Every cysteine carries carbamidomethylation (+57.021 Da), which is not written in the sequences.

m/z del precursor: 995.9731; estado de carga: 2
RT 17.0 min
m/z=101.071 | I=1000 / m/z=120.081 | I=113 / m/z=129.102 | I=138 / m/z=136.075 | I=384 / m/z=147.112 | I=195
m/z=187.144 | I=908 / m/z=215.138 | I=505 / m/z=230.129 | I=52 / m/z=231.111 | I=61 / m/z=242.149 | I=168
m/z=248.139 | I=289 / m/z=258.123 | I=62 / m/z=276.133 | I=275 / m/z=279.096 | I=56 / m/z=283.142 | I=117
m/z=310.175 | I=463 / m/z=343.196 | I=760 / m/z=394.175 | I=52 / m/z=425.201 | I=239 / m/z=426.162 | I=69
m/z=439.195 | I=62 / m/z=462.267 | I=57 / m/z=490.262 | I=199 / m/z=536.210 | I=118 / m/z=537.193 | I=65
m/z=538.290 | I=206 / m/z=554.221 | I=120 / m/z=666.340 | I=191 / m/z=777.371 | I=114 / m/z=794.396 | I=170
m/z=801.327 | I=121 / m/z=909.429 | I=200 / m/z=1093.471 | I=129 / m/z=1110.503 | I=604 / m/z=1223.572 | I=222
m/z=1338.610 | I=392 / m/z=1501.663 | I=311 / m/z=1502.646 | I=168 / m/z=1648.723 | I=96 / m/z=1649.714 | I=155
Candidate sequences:
  TLQFYDINSDQQLDYK: very strong
Modifications: none
Precursor error: -0.2 ppm
Bond coverage: 13 of 15
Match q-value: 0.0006
From protein: Talin-A (talA, P0CE95)
Position in protein: 65-80
Species: Dictyostelium discoideum
Assigned peaks:
- y1 +K, 147.11
- y2 +Y, 310.18
- y3 +D, 425.20
- y4 +L, 538.29
- y5 +Q, 666.34
- y6 +Q, 794.40
- y7 +D, 909.43
- y9 +NS, 1110.50
- y10 +I, 1223.57
- y11 +D, 1338.61
- y12 +Y, 1501.66
- y13 +F, 1648.72
- b2 +TL, 215.14
- b3 +Q, 343.20
- b4 +F, 490.26
- y1-H2O, 129.10
- y6-NH3, 777.37
- y9-NH3, 1093.47
- a2, 187.14
- a4, 462.27
- internal LQ, 242.15
- internal QF-CO, 248.14
- internal QF, 276.13
- internal YD, 279.10
- internal FYD, 426.16
- internal QFY, 439.20
- internal QFYD, 554.22
- Q immonium, 101.07
- F immonium, 120.08
- Y immonium, 136.08
- y13+i, 1649.71

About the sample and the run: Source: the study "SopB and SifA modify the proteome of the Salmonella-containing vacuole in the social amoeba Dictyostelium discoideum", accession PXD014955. Species listed for the study: Dictyostelium discoideum and Salmonella enterica subsp. enterica serovar Typhimurium str. 14028S. The sample: fraction: gel slice 2. Enzyme: trypsin. Measured on Q Exactive (HCD).